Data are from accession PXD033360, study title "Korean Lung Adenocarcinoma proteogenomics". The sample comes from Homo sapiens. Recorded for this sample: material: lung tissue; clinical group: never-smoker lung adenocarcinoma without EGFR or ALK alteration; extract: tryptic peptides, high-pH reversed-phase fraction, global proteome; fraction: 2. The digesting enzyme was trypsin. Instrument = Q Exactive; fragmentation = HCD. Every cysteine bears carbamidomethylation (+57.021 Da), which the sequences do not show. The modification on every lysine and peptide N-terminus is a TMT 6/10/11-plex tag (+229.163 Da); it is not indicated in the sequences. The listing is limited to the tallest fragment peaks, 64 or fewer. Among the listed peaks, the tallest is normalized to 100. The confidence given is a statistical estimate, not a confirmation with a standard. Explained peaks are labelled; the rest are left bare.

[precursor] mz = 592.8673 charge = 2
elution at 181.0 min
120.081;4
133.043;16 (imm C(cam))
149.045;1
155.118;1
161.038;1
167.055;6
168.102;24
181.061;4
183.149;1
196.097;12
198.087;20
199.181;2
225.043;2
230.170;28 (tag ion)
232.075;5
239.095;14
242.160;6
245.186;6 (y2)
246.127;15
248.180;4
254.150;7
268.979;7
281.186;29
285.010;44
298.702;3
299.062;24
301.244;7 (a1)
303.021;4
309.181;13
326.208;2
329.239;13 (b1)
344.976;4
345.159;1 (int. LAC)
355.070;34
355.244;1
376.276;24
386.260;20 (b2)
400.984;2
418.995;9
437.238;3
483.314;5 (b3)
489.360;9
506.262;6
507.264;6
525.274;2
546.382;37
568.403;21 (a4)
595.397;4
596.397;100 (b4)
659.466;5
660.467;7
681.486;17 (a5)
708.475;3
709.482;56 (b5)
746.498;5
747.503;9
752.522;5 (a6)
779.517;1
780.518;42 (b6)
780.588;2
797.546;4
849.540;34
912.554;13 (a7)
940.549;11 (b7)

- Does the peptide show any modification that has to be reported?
  No, there is none to report.

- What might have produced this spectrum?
  VGPLLACII (95%)